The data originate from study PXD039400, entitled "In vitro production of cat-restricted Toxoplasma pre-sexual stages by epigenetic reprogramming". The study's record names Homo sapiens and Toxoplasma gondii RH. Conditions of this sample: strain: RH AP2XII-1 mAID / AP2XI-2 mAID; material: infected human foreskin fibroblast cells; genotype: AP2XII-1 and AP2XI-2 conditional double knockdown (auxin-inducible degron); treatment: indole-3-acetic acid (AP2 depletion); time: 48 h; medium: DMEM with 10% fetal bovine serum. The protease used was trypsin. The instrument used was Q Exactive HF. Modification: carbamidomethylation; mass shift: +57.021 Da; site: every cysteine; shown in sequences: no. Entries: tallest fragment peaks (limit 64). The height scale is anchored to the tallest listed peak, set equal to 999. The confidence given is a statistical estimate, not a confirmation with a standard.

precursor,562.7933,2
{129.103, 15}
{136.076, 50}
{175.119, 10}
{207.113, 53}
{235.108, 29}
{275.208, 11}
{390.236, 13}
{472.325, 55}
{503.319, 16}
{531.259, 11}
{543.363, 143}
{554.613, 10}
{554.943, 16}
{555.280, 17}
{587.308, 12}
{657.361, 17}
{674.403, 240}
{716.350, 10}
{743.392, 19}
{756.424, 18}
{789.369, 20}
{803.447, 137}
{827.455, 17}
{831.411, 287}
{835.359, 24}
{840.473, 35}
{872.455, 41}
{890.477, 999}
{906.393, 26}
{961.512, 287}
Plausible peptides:
- YASEMAALLR: 99%
Modifications: none; Precursor error: +2.2 ppm; Backbone bonds with an ion: 7 of 9; Protein's organism: Toxoplasma gondii
Peak labels: 175.119 y1 +R | 472.325 y4 +ALL | 543.363 y5 +A | 674.403 y6 +M | 803.447 y7 +E | 890.477 y8 +S | 961.512 y9 +A | 235.108 b2 +YA | 207.113 a2 | 136.076 Y immonium